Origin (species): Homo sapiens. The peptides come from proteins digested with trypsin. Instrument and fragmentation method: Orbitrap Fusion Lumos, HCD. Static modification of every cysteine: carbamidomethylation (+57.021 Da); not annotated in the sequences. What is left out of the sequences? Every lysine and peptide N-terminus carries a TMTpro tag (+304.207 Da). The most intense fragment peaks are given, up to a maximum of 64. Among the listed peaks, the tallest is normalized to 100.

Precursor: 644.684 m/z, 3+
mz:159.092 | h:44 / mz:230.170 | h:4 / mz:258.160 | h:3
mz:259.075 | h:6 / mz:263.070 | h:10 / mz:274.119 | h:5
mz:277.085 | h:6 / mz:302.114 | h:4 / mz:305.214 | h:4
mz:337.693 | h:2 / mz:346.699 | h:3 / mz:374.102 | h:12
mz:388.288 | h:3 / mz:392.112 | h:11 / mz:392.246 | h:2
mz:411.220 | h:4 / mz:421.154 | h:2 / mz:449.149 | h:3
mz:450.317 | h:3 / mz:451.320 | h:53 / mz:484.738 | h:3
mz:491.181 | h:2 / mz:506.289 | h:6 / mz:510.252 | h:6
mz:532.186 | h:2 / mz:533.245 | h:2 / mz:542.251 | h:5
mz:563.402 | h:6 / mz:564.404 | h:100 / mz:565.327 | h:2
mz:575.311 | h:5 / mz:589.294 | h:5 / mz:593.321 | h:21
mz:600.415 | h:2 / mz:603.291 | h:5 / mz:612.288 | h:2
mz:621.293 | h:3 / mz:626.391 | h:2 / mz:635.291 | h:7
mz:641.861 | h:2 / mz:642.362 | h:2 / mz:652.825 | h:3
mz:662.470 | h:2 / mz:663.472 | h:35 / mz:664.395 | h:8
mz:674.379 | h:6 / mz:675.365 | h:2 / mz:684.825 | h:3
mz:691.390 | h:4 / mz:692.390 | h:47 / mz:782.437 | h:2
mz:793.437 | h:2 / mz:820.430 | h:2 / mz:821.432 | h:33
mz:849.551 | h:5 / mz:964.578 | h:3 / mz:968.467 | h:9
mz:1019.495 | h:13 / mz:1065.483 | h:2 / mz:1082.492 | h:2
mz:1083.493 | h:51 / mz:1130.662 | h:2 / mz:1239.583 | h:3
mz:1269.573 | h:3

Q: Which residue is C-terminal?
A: Lysine, K.

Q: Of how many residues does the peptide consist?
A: Number of residues: 11.

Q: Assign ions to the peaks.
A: immonium W 159.092, internal EM[Oxidation]-H2O 259.075, internal M[Oxidation]D 263.070, internal DW-CO 274.119, internal EM[Oxidation] 277.085, internal DW 302.114, tag ion 305.214, internal EM[Oxidation]D-H2O 374.102, internal EM[Oxidation]D 392.112, b1 392.246, internal M[Oxidation]DW 449.149, y1 451.320, internal VEM[Oxidation]D 491.181, b2 506.289, y2 564.404, a3 565.327, b3-H2O 575.311, b3 593.321, y3 663.472, a4 664.395, b4-H2O 674.379, b4-NH3 675.365, b4 692.390, a5 793.437, b5 821.432, y4 849.551, y5 964.578, b6 968.467, b7-CH4SO 1019.495, b7-H2O 1065.483, b7 1083.493, b8 1269.573

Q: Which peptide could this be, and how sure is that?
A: {"SNSVEM[Oxidation]DWVLK": "high"}

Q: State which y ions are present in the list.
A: y1, y2, y3, y4 and y5.

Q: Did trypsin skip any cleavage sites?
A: No missed sites.

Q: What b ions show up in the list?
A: b1, b2, b3, b4, b5, b6, b7 and b8.

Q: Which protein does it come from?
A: Heterogeneous nuclear ribonucleoprotein H2 (HNRNPH2, P55795), residues 88 to 98.